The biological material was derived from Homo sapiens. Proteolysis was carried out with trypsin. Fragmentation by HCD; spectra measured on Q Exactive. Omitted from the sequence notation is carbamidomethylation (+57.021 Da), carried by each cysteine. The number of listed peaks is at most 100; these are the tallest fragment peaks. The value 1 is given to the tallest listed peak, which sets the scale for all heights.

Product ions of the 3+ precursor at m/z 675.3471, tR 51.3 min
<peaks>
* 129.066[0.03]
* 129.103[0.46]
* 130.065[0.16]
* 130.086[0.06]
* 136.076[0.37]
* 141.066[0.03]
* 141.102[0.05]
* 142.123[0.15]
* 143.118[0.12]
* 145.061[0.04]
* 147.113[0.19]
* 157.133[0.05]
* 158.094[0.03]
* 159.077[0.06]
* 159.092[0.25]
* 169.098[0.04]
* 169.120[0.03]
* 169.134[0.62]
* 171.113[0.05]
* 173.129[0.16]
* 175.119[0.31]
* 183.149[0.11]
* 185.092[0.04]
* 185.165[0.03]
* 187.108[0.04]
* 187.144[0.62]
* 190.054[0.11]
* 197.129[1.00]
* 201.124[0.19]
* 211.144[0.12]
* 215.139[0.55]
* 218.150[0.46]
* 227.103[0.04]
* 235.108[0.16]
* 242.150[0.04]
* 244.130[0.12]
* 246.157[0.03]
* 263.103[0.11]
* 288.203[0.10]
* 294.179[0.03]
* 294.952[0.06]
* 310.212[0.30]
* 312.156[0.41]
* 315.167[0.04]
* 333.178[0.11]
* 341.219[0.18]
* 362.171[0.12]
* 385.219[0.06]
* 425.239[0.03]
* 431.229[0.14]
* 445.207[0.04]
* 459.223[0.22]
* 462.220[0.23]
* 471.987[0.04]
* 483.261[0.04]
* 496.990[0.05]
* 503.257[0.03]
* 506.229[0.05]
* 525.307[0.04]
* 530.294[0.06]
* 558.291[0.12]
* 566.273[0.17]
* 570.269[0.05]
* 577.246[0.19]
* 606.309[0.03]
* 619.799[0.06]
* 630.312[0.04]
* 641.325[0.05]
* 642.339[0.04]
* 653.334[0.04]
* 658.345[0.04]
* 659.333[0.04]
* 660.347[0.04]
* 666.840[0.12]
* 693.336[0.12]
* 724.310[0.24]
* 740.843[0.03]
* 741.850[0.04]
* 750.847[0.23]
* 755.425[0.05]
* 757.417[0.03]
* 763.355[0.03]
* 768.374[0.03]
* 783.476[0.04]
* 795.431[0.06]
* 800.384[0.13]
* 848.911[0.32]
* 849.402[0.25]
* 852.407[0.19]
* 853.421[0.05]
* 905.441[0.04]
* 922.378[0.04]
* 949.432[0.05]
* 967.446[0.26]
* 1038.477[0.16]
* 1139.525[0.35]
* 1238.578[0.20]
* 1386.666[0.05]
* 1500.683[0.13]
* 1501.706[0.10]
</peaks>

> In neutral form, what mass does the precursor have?
That works out to 2023.019 Da: (m/z − 1.00728) × 3.

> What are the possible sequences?
ITLPVDFVTADKFDEN[Deamidated]AK
Confidence: very strong

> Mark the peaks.
129.103 = y1-H2O, 130.086 = y1-NH3, 147.113 = y1, 183.149 = LP-CO internal, 187.144 = a2, 197.129 = b2-H2O, 201.124 = y2-NH3, 211.144 = LP internal, 215.139 = b2, 218.150 = y2, 235.108 = DF-CO internal, 244.130 = DK internal, 263.103 = DF internal, 310.212 = b3-H2O, 312.156 = PVD internal, 315.167 = y3-H2O, 333.178 = y3, 362.171 = VDF internal, 425.239 = LPVD internal, 459.223 = PVDF internal, 462.220 = y4, 506.229 = DKFD internal, 558.291 = PVDFV internal, 566.273 = y15^3, 570.269 = y10^2, 577.246 = y5, 619.799 = y11^2, 693.336 = y12^2, 724.310 = y6, 741.850 = y13-H2O^2, 750.847 = y13^2, 800.384 = y14^2, 848.911 = y15^2, 852.407 = y7, 905.441 = y16^2, 949.432 = y8-H2O, 967.446 = y8, 1038.477 = y9, 1139.525 = y10, 1238.578 = y11, 1500.683 = y13